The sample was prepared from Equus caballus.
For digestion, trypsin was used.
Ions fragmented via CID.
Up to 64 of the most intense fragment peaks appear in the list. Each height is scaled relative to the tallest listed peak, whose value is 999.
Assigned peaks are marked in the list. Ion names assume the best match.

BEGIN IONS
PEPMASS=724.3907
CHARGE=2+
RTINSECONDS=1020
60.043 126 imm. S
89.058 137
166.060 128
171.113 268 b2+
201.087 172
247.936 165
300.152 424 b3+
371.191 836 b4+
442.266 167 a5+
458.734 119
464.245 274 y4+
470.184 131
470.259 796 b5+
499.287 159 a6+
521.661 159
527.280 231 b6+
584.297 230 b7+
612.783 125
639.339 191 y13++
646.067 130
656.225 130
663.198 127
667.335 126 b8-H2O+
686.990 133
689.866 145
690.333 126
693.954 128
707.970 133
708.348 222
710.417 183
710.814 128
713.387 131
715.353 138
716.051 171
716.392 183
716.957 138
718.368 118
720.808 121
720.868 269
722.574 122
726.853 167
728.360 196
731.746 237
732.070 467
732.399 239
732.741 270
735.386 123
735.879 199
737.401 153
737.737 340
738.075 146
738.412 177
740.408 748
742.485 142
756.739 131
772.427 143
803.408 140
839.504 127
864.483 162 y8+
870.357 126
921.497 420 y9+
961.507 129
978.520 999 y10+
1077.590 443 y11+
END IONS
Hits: {"GIEAVGGTLSVTSTR": 0.99}
Formula: C60H106N18O23; Monoisotopic mass: 1446.7678 Da; Error: -0.7 ppm; Intensity explained: 41%; Bond coverage: 7 of 14; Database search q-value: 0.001; Order taken from the database: G1-I2, T8-V11, T12-R15